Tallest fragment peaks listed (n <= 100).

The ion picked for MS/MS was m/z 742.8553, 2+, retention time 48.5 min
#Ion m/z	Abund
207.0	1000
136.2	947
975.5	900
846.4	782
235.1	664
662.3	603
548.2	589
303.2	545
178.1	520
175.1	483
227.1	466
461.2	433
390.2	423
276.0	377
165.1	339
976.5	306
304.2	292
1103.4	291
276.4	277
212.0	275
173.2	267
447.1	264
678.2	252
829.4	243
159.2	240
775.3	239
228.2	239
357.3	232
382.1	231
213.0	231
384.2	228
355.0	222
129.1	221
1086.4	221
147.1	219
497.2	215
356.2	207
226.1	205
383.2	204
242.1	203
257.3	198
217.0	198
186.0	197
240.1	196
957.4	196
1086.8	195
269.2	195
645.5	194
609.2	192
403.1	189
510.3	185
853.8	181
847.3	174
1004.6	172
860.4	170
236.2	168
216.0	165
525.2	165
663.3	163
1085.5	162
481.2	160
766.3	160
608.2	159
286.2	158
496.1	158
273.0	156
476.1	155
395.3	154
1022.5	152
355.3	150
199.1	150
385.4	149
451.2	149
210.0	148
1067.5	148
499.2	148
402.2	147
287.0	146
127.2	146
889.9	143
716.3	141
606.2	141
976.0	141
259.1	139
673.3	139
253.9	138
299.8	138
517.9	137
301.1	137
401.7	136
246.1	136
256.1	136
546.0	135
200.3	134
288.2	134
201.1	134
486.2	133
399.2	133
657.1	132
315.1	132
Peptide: YAFQEALNSAGE(+57.02)K
Conf.: 75%
Identified fragments: y1 = 147.1; y3 = 390.2; y4 = 461.2; y5 = 548.2; y6 = 662.3; y7 = 775.3; y8 = 846.4; y9 = 975.5; y10 = 1103.4; b2 = 235.1; b3 = 382.1; b4 = 510.3; y1-H2O = 129.1; y8-NH3 = 829.4; y9-H2O = 957.4; y10-H2O = 1085.5; y10-NH3 = 1086.4; b2-H2O = 217.0; a2 = 207.0; y6 M+1 = 663.3; y8 M+1 = 847.3

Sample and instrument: Protein cleavage by trypsin. Fragmented using HCD. Expect fragment mass errors of up to 0.5 m/z.